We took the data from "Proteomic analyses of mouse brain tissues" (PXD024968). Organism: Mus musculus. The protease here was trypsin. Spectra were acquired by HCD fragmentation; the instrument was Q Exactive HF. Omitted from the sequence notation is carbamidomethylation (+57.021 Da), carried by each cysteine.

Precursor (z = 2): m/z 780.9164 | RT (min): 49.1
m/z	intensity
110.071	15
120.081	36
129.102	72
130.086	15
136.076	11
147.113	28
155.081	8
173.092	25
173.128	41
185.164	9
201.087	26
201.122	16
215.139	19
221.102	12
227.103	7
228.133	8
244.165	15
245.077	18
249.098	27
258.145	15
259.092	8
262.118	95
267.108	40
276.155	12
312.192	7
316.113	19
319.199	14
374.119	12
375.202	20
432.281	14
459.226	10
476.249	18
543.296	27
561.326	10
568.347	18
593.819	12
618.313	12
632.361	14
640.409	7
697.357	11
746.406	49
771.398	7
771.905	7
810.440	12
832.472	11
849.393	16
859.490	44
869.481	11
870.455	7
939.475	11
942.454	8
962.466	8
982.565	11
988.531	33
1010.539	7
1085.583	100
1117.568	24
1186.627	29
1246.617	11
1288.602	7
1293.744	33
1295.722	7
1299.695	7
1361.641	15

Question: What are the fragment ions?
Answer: 147.113 -> y1 | 276.155 -> y2 | 618.313 -> y5 | 746.406 -> y6 | 859.490 -> y7 | 988.531 -> y8 | 1085.583 -> y9 | 543.296 -> y9^2+ | 1186.627 -> y10 | 593.819 -> y10^2+ | 262.118 -> b2 | 375.202 -> b3 | 476.249 -> b4 | 129.102 -> y1-H2O | 130.086 -> y1-NH3 | 258.145 -> y2-H2O | 459.226 -> b4-NH3 | 771.905 -> precursor-H2O^2+ | 215.139 -> int IT | 227.103 -> int PE | 228.133 -> int NI | 312.192 -> int ITP | 120.081 -> imm. F

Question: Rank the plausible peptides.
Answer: FNITPEIKNDIEK (0.99)

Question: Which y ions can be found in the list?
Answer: y1, y2, y5, y6, y7, y8, y9 and y10.

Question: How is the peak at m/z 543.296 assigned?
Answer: Assignment for m/z 543.296: y9^2+, i.e. the last 9 residues (PEIKNDIEK), charge 2+.

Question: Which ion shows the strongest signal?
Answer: For m/z 1085.583, the assignment is y9: the last 9 residues (PEIKNDIEK), charge 1+.

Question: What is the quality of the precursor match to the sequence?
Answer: With a calculated m/z of 780.9170, the error comes to -0.8 ppm.